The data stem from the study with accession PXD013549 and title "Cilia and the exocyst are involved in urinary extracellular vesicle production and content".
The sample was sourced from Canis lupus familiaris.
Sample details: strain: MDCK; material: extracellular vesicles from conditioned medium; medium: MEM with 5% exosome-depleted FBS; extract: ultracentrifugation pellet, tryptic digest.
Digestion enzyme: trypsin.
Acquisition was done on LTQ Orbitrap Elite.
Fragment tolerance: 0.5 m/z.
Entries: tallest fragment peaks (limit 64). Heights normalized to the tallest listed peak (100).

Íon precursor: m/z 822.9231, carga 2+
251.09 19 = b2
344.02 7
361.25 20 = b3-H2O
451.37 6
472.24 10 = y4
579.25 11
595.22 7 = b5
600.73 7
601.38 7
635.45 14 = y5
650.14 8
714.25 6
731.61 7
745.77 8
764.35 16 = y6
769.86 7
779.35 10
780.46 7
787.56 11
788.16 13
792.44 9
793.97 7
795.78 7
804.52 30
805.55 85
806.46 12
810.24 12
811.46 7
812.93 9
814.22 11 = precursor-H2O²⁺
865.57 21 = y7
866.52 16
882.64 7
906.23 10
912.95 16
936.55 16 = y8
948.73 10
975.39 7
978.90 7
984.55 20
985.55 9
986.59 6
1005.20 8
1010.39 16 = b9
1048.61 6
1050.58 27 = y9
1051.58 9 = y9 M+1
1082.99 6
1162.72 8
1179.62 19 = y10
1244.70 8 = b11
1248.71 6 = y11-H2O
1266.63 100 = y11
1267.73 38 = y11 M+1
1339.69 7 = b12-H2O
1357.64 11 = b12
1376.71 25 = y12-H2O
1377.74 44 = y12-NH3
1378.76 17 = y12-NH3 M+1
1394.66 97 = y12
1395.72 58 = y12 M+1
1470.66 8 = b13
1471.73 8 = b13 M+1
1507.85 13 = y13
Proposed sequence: HLQSENATEYAILR (confidence 99%)
Mods: none | Elemental formula: C71H113N21O24 | Theoretical neutral mass: 1643.8267 Da | Explained intensity: 60% | Stretches of unproven order: none